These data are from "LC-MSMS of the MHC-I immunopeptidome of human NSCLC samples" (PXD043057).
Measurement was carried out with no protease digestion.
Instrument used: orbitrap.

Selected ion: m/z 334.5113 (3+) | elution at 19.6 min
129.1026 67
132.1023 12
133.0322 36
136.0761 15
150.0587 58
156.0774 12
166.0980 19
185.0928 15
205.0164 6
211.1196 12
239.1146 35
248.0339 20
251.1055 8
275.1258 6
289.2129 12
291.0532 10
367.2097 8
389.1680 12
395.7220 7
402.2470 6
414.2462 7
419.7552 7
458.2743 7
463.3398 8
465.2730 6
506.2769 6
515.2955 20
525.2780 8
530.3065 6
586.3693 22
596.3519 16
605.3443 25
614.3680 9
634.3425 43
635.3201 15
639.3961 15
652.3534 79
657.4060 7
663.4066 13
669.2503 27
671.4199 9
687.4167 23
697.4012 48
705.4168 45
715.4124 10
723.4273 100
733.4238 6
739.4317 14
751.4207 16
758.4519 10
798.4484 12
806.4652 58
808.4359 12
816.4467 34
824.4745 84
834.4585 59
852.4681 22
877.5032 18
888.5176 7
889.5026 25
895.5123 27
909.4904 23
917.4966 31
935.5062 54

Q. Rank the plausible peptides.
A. HTKERVTM
Reliability: almost certain
Also possible: nothing close

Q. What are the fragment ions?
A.
150.06	y1
211.12	a2
239.11	b2
251.11	y2
367.21	b3
414.25	int KER
506.28	y4
515.30	int TKER
634.34	b5-H2O
635.32	y5
652.35	b5
723.43	a6
751.42	b6
824.47	a7
834.46	b7-H2O
852.47	b7

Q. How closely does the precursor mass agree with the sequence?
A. Using the theoretical m/z of 334.5114, one obtains an error of -0.3 ppm.

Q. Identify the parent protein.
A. Serine/threonine-protein kinase 38 (STK38, Q15208), residues 15 to 22.

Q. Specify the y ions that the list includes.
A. y1, y2, y4 and y5.